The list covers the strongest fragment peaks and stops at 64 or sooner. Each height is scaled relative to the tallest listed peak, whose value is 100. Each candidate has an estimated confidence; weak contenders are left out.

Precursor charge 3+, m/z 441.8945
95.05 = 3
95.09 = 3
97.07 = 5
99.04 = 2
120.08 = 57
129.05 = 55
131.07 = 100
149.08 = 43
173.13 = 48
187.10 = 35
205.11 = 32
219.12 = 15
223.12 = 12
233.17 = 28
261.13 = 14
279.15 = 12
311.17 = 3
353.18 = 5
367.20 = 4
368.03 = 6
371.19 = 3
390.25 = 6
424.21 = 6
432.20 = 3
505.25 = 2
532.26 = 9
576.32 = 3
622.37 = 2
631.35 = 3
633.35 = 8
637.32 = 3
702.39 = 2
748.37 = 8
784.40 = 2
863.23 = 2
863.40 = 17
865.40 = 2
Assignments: 390.25 y3 +SRK, 576.32 y4 +W, 633.35 y5 +G, 748.37 y6 +D, 863.40 y7 +D, 432.20 y7++, 532.26 y9++ +SL, 233.17 a2, 120.08 immonium F
Proposed peptide: FISLDDGWSRK (confidence 99%)
Chemical formula: C60H90N16O18 | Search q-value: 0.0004 | Source protein: Phosphoethanolamine N-methyltransferase (PMT, Q8IDQ9) | Position in protein: 237-247 | Organism: Plasmodium falciparum | Neutral mass: 1322.662 Da

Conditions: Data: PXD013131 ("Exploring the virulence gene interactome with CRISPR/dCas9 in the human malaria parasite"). The biological material was derived from Plasmodium falciparum 3D7. Recorded for this sample: strain: 3D7. Digestion was done with trypsin. Acquisition details: instrument Q Exactive HF-X, fragmentation HCD.